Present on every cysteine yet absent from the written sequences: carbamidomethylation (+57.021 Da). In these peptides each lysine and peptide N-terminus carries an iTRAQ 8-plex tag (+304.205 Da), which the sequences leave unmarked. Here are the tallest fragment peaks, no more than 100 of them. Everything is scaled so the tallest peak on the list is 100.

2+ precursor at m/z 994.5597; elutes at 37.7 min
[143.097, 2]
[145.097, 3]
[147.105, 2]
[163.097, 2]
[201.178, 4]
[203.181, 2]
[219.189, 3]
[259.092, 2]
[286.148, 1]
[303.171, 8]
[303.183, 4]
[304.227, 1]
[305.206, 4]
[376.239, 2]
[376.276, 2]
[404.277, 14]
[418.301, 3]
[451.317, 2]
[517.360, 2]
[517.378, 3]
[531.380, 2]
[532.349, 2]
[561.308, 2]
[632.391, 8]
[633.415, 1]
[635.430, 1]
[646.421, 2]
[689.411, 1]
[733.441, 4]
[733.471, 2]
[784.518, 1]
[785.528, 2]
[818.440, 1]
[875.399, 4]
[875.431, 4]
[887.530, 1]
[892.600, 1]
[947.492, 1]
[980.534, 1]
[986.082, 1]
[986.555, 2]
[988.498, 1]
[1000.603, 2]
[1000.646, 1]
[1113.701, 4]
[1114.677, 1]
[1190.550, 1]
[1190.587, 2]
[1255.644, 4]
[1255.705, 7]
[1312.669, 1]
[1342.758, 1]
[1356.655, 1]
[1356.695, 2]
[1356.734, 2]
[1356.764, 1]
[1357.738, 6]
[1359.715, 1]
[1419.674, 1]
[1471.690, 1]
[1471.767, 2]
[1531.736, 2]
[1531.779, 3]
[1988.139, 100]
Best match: VIDTPGLLPSWSDQR
Confidence in the match: very high, 99%
Matched intensity: 21% | Source protein: AIG1-type G domain-containing protein (Ahy_A02g007260, A0A445EC73) | Organism: Arachis hypogaea | Neutral mass: 1987.105 Da | Order not fixed by the main ion series: P5-G6, P9-D13, Q14-R15
What each peak is: 286.148 [y2-NH3], 303.183 [y2], 404.277 [b1], 517.360 [b2], 632.391 [b3], 733.441 [b4], 875.399 [y7], 887.530 [b6], 988.498 [y8], 1000.603 [b7], 1113.701 [b8], 1255.644 [y11], 1356.695 [y12], 1471.690 [y13]

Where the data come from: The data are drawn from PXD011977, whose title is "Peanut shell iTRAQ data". Source species: Arachis hypogaea. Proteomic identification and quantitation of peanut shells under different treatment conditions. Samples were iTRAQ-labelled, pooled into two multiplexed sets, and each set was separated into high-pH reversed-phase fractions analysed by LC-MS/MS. Recorded for this sample: run type: fraction series; material: shell; extract: high-pH reversed-phase peptide fraction; itraq channels: mixed treatment conditions. For digestion, trypsin was used. What were the spectra measured on? TripleTOF 5600.